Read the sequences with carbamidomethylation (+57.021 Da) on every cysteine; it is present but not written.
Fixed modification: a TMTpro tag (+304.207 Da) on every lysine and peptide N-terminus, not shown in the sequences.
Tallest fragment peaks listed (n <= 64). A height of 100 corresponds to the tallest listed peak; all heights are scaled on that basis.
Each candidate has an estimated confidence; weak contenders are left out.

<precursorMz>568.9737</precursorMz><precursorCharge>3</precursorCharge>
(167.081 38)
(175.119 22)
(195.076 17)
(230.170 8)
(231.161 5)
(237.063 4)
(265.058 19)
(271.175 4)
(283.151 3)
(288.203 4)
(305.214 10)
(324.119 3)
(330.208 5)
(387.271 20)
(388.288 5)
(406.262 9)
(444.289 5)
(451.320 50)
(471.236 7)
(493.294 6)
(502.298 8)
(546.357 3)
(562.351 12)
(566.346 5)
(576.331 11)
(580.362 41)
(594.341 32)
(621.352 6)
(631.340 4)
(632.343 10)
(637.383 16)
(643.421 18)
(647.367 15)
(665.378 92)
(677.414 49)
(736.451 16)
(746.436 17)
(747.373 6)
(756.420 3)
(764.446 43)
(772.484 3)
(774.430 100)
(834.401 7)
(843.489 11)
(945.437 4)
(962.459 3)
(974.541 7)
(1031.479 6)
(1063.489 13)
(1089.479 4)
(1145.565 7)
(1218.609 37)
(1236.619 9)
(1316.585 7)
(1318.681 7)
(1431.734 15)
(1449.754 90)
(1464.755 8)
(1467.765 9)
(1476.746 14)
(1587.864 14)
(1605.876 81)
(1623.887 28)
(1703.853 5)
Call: TSTAVPS(ph)PEK, very strong, 99%
PTMs: phosphorylation on S7 | Precursor mass error: +0.0 ppm | Backbone bonds with an ion: 8 of 9 | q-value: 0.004 | Neutral mass: 1703.899 Da | Peptide ends: one end was not made by the enzyme | Order taken from the database: P6-S7
Assignments: {"y(1)": 451.320, "y(2)": 580.362, "y(3)": 677.414, "y(5)^2": 471.236, "b(1)": 406.262, "b(2)": 493.294, "b(3)": 594.341, "b(4)": 665.378, "b(5)": 764.446, "y(2)-H2O": 562.351, "y(3)-H2O^2": 330.208, "b(3)-H2O": 576.331, "b(4)-H2O": 647.367, "b(5)-H2O": 746.436, "b(6)-H2O": 843.489, "a(3)": 566.346, "a(4)": 637.383, "a(5)": 736.451, "cleaved tag": 305.214}

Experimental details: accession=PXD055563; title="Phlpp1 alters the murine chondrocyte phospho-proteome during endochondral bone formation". Sample origin: Mus musculus. The protein sample was treated with trypsin for digestion. Acquisition was done on Orbitrap Fusion Lumos.